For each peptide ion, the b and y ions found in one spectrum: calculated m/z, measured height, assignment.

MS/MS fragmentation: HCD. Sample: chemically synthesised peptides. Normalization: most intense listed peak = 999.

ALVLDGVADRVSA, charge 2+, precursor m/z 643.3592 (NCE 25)
177.087	210	y2
185.128	709	b2
276.155	40	y3
284.197	999	b3
397.281	180	b4
432.257	70	y4
501.764	100	y10(2+)
505.785	190	b10(2+)
512.308	160	b5
547.283	190	y5
551.299	180	y11(2+)
555.319	130	b11(2+)
569.329	80	b6
598.835	90	b12(2+)
607.841	20	y12(2+)
618.321	649	y6
668.398	100	b7
717.389	130	y7
739.435	30	b8
774.410	579	y8
889.437	839	y9
1002.521	699	y10
1010.563	90	b10
1101.590	200	y11
1109.631	130	b11

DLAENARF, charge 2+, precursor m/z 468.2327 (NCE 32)
166.086	30	y1
229.118	310	b2
300.155	50	b3
322.187	20	y2
393.224	50	y3
507.267	260	y4
636.310	380	y5
707.347	999	y6

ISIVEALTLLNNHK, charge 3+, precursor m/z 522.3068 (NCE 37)
147.113	60	y1
201.123	999	b2
284.172	230	y2
313.174	20	y5(2+)
314.207	40	b3
369.716	40	y6(2+)
398.215	220	y3
420.240	80	y7(2+)
476.782	50	y8(2+)
512.258	390	y4
542.318	20	b5
576.822	40	y10(2+)
613.356	40	b6
625.342	549	y5
626.356	210	y11(2+)
738.426	400	y6
839.473	649	y7
952.557	260	y8
1023.595	260	y9
1152.637	180	y10
1251.706	70	y11

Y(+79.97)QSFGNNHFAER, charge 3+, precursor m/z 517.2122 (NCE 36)
175.119	500	y1
188.103	10	y3(2+)
304.162	160	y2
330.167	240	y5(2+)
372.096	230	b2
375.199	509	y3
387.188	110	y6(2+)
444.210	140	y7(2+)
459.128	40	b3
472.720	629	y8(2+)
522.267	999	y4
546.255	310	y9(2+)
589.771	350	y10(2+)
659.326	519	y5
773.369	250	y6
887.412	120	y7
944.433	480	y8
1091.502	20	y9

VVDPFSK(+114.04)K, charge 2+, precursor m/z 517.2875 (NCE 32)
147.113	30	y1
199.144	370	b2
314.171	240	b3
360.706	350	y5(2+)
389.251	100	y2
418.219	120	y6(2+)
476.283	240	y3
623.351	170	y4
720.404	999	y5
835.431	669	y6
934.499	90	y7

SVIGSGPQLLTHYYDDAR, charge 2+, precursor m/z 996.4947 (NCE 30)
175.119	100	y1
187.108	220	b2
246.156	949	y2
357.213	50	b4
361.183	310	y3
476.210	80	y4
639.273	250	y5
726.378	50	b8
746.365	430	y12(2+)
774.876	569	y13(2+)
802.337	300	y6
818.392	330	y14(2+)
839.462	110	b9
846.902	789	y15(2+)
903.444	999	y16(2+)
939.396	450	y7
952.546	50	b10
1040.443	739	y8
1153.527	619	y9
1190.653	40	b12
1266.611	210	y10
1353.716	50	b13
1491.723	310	y12
1548.744	190	y13
1631.806	50	b15
1692.798	220	y15
1746.833	140	b16

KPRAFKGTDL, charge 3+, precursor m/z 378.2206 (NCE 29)
132.102	110	y1
247.129	60	y2
393.243	20	b7(2+)
443.767	30	b8(2+)
454.253	10	y8(2+)
501.280	80	b9(2+)
502.780	999	y9(2+)
600.362	100	b5
751.398	10	y7

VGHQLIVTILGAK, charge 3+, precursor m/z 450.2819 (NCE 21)
147.113	30	y1
194.631	10	y4(2+)
218.150	20	y2
251.173	30	y5(2+)
268.153	50	b5(2+)
275.171	190	y3
294.156	10	b3
301.697	120	y6(2+)
324.695	250	b6(2+)
351.231	180	y7(2+)
374.229	100	b7(2+)
388.255	340	y4
407.773	10	y8(2+)
422.215	30	b4
424.753	80	b8(2+)
481.295	30	b9(2+)
501.340	280	y5
535.299	360	b5
602.387	999	y6
625.385	60	y12(2+)
648.383	609	b6
701.456	729	y7
747.451	130	b7
814.540	30	y8
848.499	60	b8
961.583	10	b9

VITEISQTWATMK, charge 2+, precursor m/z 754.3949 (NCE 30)
147.113	90	y1
213.160	420	b2
314.207	190	b3
379.201	160	y3
443.250	190	b4
450.238	210	y4
556.334	50	b5
636.317	160	y5
737.365	200	y6
865.424	110	y7
952.456	999	y8
1065.540	450	y9
1295.630	599	y11

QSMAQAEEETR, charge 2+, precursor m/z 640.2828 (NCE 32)
175.119	120	y1
216.098	210	b2
276.167	320	y2
347.138	120	b3
405.209	110	y3
418.175	90	b4
534.252	220	y4
663.294	360	y5
734.332	999	y6
862.390	490	y7
933.427	559	y8
1064.468	509	y9
1151.500	180	y10

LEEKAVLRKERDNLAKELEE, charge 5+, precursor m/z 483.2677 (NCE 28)
148.060	420	y1
243.134	150	b2
277.103	10	y2
372.177	20	b3
489.947	10	b12(3+)
500.271	20	b4
527.962	70	b13(3+)
565.656	90	b14(3+)
571.309	999	b5
581.651	30	y14(3+)
589.336	210	b15(3+)
614.674	70	y15(3+)
632.034	110	b16(3+)
638.353	90	y16(3+)
647.325	40	y5
675.048	220	b17(3+)
681.052	40	y17(3+)
737.381	10	y12(2+)
883.500	20	b15(2+)
947.547	20	b16(2+)

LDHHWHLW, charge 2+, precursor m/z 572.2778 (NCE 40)
205.097	999	y1
229.118	185	b2
318.181	518	y2
366.177	684	b3
389.693	55	y5(2+)
413.691	647	b6(2+)
455.240	462	y3
458.222	351	y6(2+)
470.233	148	b7(2+)
503.236	574	b4
515.736	55	y7(2+)
641.319	166	y4
689.315	426	b5
778.378	204	y5
826.374	444	b6
939.458	37	b7

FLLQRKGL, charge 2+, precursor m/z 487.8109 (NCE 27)
132.102	29	y1
261.160	400	b2
357.735	400	y6(2+)
374.244	29	b3
393.753	57	b6(2+)
414.277	342	y7(2+)
422.264	86	b7(2+)
473.319	57	y4
601.378	314	y5
714.462	999	y6
786.498	29	b6
827.546	86	y7

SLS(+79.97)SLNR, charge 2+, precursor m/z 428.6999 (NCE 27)
175.119	280	y1
201.123	160	b2
289.162	440	y2
368.122	60	b3
402.246	779	y3
489.278	999	y4